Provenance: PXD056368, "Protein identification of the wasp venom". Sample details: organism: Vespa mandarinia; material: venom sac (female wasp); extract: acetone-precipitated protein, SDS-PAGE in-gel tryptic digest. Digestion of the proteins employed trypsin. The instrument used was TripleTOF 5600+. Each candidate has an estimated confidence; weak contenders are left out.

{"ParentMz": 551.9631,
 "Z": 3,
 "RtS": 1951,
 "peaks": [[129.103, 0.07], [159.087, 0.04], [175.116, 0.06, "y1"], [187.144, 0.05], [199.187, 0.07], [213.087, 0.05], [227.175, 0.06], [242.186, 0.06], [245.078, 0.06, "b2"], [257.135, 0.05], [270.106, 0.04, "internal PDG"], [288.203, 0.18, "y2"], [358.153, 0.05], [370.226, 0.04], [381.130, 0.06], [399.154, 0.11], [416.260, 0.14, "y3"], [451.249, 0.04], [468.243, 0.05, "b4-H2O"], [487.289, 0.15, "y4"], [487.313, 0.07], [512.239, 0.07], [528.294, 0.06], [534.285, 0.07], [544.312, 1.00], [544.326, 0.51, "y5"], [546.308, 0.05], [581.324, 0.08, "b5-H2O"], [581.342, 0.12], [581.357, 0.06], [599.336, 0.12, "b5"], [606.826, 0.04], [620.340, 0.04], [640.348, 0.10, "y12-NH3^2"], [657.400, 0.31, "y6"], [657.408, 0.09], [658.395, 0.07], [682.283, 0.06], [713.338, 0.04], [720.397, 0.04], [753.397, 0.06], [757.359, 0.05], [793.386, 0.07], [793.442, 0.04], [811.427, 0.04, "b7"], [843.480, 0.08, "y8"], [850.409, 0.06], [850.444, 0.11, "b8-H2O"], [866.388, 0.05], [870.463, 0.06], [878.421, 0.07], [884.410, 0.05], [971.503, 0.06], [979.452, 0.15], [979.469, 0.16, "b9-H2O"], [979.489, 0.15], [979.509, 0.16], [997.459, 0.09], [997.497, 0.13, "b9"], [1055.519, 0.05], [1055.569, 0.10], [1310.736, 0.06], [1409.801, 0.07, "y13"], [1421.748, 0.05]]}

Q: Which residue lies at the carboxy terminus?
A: Arginine [R].

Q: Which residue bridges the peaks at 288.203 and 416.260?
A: Here the gap is 128.057, a match for glutamine (Q) with its residue mass of 128.059.

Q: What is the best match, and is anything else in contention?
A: EDLKIPDGELGAQLR (99%)

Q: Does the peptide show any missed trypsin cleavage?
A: Number missed: 1, directly after K4.

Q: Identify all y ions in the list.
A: y1, y2, y3, y4, y5, y6, y8 and y13.

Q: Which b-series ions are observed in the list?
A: b2, b5, b7 and b9.